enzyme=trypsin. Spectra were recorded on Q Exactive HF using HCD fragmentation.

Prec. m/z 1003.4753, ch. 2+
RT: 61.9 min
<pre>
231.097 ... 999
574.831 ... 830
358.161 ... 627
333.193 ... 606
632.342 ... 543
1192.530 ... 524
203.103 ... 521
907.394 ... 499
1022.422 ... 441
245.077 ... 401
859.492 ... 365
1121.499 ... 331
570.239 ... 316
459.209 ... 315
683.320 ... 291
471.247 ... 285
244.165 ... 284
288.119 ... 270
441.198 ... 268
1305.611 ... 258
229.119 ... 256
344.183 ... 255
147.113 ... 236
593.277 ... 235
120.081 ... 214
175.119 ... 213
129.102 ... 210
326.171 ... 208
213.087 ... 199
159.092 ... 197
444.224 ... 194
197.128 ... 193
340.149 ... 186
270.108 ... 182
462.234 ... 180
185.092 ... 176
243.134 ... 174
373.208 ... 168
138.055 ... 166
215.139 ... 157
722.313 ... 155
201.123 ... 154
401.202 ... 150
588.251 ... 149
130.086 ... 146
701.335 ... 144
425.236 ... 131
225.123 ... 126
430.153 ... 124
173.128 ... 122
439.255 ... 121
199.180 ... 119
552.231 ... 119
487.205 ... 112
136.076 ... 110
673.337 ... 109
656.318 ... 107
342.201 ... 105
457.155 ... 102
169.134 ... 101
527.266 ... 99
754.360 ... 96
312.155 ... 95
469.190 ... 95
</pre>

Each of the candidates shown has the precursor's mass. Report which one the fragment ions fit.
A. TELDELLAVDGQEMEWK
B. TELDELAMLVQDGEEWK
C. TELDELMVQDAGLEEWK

The peptide is TELDELLAVDGQEMEWK (A).

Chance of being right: 99%
Peak assignments: y1-H2O 129.102; y1-NH3 130.086; y1 147.113; imm W 159.092; int(LD-CO) 201.123; a2 203.103; b2-H2O 213.087; int(EL-CO) 215.139; int(EL-H2O) 225.123; int(LD) 229.119; b2 231.097; int(EL) 243.134; int(DE) 245.077; b3-H2O 326.171; y2 333.193; int(ELD-H2O) 340.149; b3 344.183; int(ELD) 358.161; int(DGQE) 430.153; b4-H2O 441.198; y3-H2O 444.224; b4 459.209; y3 462.234; int(LDEL) 471.247; int(ELDE) 487.205; b5-H2O 570.239; b5 588.251; y4 593.277; a6 673.337; b6-H2O 683.320; b6 701.335; y5 722.313; y7 907.394; y8 1022.422; y9 1121.499; y10 1192.530; y11 1305.611